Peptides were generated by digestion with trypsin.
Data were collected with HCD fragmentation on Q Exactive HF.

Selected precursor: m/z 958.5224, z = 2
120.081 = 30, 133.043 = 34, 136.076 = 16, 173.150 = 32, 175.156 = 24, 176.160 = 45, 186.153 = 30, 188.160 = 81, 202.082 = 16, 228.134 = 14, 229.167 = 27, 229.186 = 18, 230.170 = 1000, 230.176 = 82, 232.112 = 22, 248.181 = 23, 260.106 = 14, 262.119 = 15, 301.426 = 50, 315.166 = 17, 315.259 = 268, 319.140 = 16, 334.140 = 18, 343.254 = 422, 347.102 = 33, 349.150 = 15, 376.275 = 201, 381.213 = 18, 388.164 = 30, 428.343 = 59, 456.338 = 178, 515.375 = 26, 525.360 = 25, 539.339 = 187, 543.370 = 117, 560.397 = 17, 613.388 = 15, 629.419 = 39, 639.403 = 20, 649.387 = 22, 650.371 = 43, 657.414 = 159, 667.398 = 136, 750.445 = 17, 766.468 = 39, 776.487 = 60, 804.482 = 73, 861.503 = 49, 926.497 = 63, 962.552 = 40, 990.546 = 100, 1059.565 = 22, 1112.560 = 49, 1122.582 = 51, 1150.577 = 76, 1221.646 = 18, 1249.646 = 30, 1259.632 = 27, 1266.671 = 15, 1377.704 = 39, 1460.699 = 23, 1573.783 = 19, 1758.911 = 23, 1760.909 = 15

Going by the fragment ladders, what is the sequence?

The precursor at m/z 958.5224 with charge 2+ has a neutral mass of 1915.030 Da.

y ions in order from the C-terminus, measured from water plus a proton (19.018):
y1 376.275: +357.257 = K(+229.16)
y2 539.339: +163.064 = Y
y3 667.398: +128.059 = Q
y4 766.468: +99.070 = V
y5 926.497: +160.029 = C(+57.02)
y ion 1112.560: +186.063 = a gap that may be W, or A + D, or E + G (this step gives no order)
y ion 1259.632: +147.072 = F
y ion 1460.699: +201.067 = a gap that may be N + S (this step gives no order)
y ion 1573.783: +113.084 = L/I
MH+ - last y ion: 342.25 = L/I with the terminal +229.16

b series, reading in from the N-terminus, initial value a proton (1.007):
b1 343.254: +342.247 = L/I with the terminal +229.16
b2 456.338: +113.084 = L/I
b3 543.370: +87.032 = S
b4 657.414: +114.044 = N
b5 804.482: +147.068 = F
b6 861.503: +57.021 = G
b7 990.546: +129.043 = E
b8 1150.577: +160.031 = C(+57.02)
b9 1249.646: +99.069 = V
b10 1377.704: +128.058 = Q
Step from the final b ion to the whole peptide (MH+ - H2O): 520.32 = a gap that may be K(+229.16) + Y (this step gives no order)

The sequence assigned to this spectrum is [+229.1629]-LLSNFGEC[+57.0215]VQYK[+229.1629], and its computed mass is 1915.028 Da. Caveat: nothing in these steps tells L from I.

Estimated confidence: near certain, 99%
Peak annotations: 376.275 = y1, 539.339 = y2, 667.398 = y3, 766.468 = y4, 926.497 = y5, 1112.560 = y7, 1259.632 = y8, 1460.699 = y10, 1573.783 = y11, 343.254 = b1, 456.338 = b2, 543.370 = b3, 657.414 = b4, 804.482 = b5, 861.503 = b6, 990.546 = b7, 1150.577 = b8, 1249.646 = b9, 1377.704 = b10, 649.387 = y3-18, 650.371 = y3-17, 525.360 = b3-18, 639.403 = b4-18, 315.259 = a1, 428.343 = a2, 515.375 = a3, 629.419 = a4, 776.487 = a5, 962.552 = a7, 1122.582 = a8, 1221.646 = a9, 202.082 = internal SN, 228.134 = internal VQ, 232.112 = internal C[+57.0215]V-28, 260.106 = internal C[+57.0215]V, 262.119 = internal NF, 315.166 = internal LSN, 319.140 = internal NFG, 334.140 = internal FGE, 347.102 = internal GEC[+57.0215], 349.150 = internal SNF, 388.164 = internal C[+57.0215]VQ, 120.081 = imm. F, 133.043 = imm. C(cam), 136.076 = imm. Y, 230.170 = intact tag